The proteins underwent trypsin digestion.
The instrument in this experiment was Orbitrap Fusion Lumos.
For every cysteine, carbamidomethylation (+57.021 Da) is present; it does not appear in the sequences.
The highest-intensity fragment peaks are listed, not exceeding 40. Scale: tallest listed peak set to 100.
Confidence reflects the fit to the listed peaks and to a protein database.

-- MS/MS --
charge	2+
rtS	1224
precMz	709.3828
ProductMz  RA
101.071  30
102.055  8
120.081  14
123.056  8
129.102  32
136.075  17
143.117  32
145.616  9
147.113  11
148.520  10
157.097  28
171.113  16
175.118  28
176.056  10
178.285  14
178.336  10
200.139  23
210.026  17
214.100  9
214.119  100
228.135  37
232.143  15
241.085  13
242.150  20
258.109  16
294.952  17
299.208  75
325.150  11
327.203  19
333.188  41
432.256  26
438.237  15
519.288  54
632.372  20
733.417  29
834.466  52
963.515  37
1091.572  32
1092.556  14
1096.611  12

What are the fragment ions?
* 175.118 = y1
* 232.143 = y2
* 333.188 = y3
* 432.256 = y4
* 519.288 = y5
* 632.372 = y6
* 733.417 = y7
* 834.466 = y8
* 963.515 = y9
* 1091.572 = y10
* 157.097 = b2
* 214.119 = b3
* 327.203 = b4
* 438.237 = b5-NH3
* 129.102 = a2
* 299.208 = a4
* 143.117 = int(GL-CO)
* 171.113 = int(GL)
* 228.135 = int(GGL)
* 242.150 = int(LQ)
* 258.109 = int(QE)
* 101.071 = imm Q
* 102.055 = imm E

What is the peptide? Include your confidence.
VGGLQETTLSVTGR, 99%

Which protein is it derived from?
Supervillin isoform X1 (svil.L, A0A8J1KWT2), residues 1414 to 1427; number of other genes with the same peptide: 1.

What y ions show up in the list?
y1, y2, y3, y4, y5, y6, y7, y8, y9 and y10.